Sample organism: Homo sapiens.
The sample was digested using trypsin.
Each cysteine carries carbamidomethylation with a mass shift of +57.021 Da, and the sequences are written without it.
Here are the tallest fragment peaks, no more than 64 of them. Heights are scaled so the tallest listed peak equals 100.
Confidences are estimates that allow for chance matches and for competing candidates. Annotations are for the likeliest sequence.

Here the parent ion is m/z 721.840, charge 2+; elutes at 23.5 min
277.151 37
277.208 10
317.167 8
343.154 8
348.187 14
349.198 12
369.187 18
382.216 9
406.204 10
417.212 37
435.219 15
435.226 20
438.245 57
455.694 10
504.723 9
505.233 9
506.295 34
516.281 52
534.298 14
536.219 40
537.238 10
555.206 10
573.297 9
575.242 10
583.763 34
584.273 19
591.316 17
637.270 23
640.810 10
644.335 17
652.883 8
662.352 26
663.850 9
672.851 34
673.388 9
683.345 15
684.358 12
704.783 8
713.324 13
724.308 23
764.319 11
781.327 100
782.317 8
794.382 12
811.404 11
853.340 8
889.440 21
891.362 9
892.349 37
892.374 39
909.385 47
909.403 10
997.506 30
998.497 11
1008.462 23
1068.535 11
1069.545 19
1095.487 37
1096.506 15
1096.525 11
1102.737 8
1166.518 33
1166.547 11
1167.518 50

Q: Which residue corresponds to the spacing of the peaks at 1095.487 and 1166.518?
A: The spacing comes out at 71.031. That corresponds to alanine (A), residue mass 71.037.

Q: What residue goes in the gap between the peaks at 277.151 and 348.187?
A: Difference 71.036, in line with alanine (A) (residue mass 71.037).

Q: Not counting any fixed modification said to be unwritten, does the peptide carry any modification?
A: Yes. The peptide carries the following: phosphorylation on S11.

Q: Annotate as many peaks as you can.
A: y(4) at 536.219, y(5) at 637.270, y(6) at 724.308, y(7) at 781.327, y(8) at 909.385, y(9) at 1008.462, y(9)²⁺ at 504.723, y(10) at 1095.487, y(11) at 1166.518, y(11)²⁺ at 583.763, b(2) at 277.151, b(3) at 348.187, b(4) at 435.226, b(5) at 534.298, b(6) at 662.352, y(4)-H3PO4 at 438.245, y(7)-H3PO4 at 683.345, y(8)-H3PO4 at 811.404, y(8)-H2O at 891.362, y(8)-NH3 at 892.349, y(8)-H3PO4²⁺ at 406.204, y(10)-H3PO4 at 997.506, y(11)-H3PO4 at 1068.535, y(11)-NH3²⁺ at 575.242, y(12)-H3PO4²⁺ at 591.316, b(4)-H2O at 417.212, b(5)-H2O at 516.281, b(6)-H2O at 644.335, b(9)-H2O at 889.440, a(5) at 506.295, parent-H3PO4²⁺ at 672.851, parent-NH3²⁺ at 713.324

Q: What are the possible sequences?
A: YIASVQGSTPS(+79.97)PR
Estimated confidence: 0.99